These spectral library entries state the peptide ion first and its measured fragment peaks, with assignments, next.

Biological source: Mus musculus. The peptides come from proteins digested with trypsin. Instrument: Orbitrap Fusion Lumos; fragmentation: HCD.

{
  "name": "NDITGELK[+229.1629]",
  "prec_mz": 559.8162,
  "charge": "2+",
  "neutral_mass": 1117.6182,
  "peaks": [[143.045, 1], [145.061, 1], [157.061, 2], [159.077, 3, "int(TG)"], [167.045, 2], [173.056, 8], [173.150, 1], [178.204, 5], [184.072, 10], [185.056, 5], [187.071, 1, "int(GE)"], [187.144, 4, "int(IT-CO)"], [197.129, 1, "int(IT-H2O)"], [201.124, 4], [202.082, 21, "a2+"], [211.108, 1], [212.067, 4, "b2-H2O+"], [213.051, 3, "b2-NH3+"], [215.139, 6, "int(IT)"], [230.077, 58, "b2+"], [230.170, 19, "tag ion"], [238.119, 2], [280.130, 2], [284.088, 2], [284.125, 7], [286.140, 2], [288.119, 4, "int(TGE)"], [297.156, 1], [298.140, 3], [308.124, 4], [312.083, 13], [312.156, 2, "int(DIT-H2O)"], [315.167, 2, "a3+"], [325.151, 4, "b3-H2O+"], [326.135, 5, "b3-NH3+"], [330.167, 3, "int(DIT)"], [340.151, 3], [343.162, 20, "b3+"], [376.276, 51, "y1+"], [397.172, 4], [409.172, 2], [425.167, 6], [427.183, 3, "b4-NH3+"], [444.210, 3, "b4+"], [463.309, 2], [473.329, 2], [477.324, 8], [489.361, 46, "y2+"], [530.350, 2], [548.361, 19], [550.341, 5], [600.393, 3, "y3-H2O+"], [618.403, 16, "y3+"], [657.414, 4, "y4-H2O+"], [661.445, 7], [663.424, 1], [675.424, 71, "y4+"], [732.446, 5], [758.462, 6, "y5-H2O+"], [774.529, 1], [776.472, 100, "y5+"], [786.456, 2], [889.556, 9, "y6+"], [946.577, 3]]
}
Match probability: 0.99